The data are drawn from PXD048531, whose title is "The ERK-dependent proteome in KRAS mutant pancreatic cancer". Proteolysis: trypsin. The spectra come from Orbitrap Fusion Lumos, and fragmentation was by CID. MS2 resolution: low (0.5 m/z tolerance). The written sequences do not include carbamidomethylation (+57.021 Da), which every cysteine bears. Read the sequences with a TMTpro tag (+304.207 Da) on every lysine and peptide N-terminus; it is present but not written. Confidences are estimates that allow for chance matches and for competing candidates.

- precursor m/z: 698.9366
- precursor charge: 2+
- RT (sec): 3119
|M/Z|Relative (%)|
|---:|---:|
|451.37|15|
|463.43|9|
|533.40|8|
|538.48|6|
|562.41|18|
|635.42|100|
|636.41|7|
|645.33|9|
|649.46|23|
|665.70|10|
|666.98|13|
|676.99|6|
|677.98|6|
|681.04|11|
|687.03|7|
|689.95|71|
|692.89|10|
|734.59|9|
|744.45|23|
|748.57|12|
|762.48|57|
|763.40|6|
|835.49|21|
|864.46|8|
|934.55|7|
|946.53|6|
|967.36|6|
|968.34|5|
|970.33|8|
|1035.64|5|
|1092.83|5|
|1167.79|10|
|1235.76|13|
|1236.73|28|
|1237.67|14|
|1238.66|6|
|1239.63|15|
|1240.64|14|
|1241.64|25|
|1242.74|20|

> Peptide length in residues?
Its length is 8 residues.

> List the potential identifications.
1) GTVSLPSK | 0.99

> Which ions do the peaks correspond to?
y3 at 635.42 | precursor-H2O²⁺ at 689.95 | b5 at 762.48 | b5-H2O at 744.45 | b4 at 649.46 | y5 at 835.49 | b3 at 562.41 | y1 at 451.37 | y4 at 748.57 | b2 at 463.43 | y6 at 934.55 | y3 13C at 636.41 | b7 at 946.53 | b5 13C at 763.40 | y2 at 538.48 | y7 at 1035.64

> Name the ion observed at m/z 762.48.
The peak at m/z 762.48 is assigned to b5, which represents the first 5 residues (GTVSL), charge 1+.

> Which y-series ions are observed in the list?
y1, y2, y3, y4, y5, y6 and y7.

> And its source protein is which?
Heme A synthase COX15 (COX15, Q7KZN9), residues 56 to 63.

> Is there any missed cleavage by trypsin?
None.